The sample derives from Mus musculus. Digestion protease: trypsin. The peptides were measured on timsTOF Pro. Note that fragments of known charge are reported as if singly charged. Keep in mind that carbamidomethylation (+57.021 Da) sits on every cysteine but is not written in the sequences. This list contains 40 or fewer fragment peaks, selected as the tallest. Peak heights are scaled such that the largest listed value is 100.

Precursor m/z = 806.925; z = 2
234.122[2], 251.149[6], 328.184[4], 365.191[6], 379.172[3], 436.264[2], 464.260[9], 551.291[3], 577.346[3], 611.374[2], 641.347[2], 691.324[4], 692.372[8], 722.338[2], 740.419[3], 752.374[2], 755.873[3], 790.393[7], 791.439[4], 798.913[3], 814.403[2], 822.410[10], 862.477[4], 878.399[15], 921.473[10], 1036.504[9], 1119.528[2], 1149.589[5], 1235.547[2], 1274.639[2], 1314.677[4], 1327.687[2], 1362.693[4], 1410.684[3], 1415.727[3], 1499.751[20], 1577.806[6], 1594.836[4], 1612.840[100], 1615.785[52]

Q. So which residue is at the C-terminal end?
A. Arginine, R.

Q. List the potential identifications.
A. {"LHNVLDVAAEYNVR": 0.99}

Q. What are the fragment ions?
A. y4 (551.29), y7 (822.41), y8 (921.47), y9 (1036.50), y10 (1149.59), y12 (1362.69), y13 (1499.75), b2 (251.15), b3 (365.19), b4 (464.26), b5 (577.35), b6 (692.37), b7 (791.44), b8 (862.48), a4 (436.26), p (1612.84), internal-VLD (328.18)

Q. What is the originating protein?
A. L-threonine 3-dehydrogenase, mitochondrial (Tdh, Q8K3F7), residues 151 to 164.

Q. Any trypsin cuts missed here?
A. No site was missed.